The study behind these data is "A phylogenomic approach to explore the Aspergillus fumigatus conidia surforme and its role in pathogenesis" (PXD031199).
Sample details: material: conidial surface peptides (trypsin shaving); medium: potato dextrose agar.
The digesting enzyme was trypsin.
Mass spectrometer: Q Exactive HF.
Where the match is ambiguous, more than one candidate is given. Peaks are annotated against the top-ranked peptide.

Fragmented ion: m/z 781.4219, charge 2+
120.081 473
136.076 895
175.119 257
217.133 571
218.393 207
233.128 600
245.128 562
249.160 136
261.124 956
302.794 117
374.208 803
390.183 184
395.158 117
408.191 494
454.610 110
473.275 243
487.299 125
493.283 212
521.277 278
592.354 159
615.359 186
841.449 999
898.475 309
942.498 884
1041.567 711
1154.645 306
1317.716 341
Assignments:
- 120.081: imm F
- 136.076: imm Y
- 175.119: y1
- 217.133: a2
- 233.128: int(PY-CO)
- 245.128: b2
- 261.124: int(PY)
- 374.208: int(PYL)
- 390.183: b3-H2O
- 408.191: b3
- 473.275: int(PYLV)
- 487.299: y4
- 493.283: a4
- 521.277: b4
- 615.359: y5
- 841.449: y7
- 942.498: y8
- 1041.567: y9
- 1154.645: y10
- 1317.716: y11
Candidate: FPYLVTPEQAIQR (99%)
Modifications: none | Formula: C73H112N18O20 | Calculated monoisotopic mass: 1560.8300 Da | Intensity explained: 90% | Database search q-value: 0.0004 | Peptide ends: one end was not made by the enzyme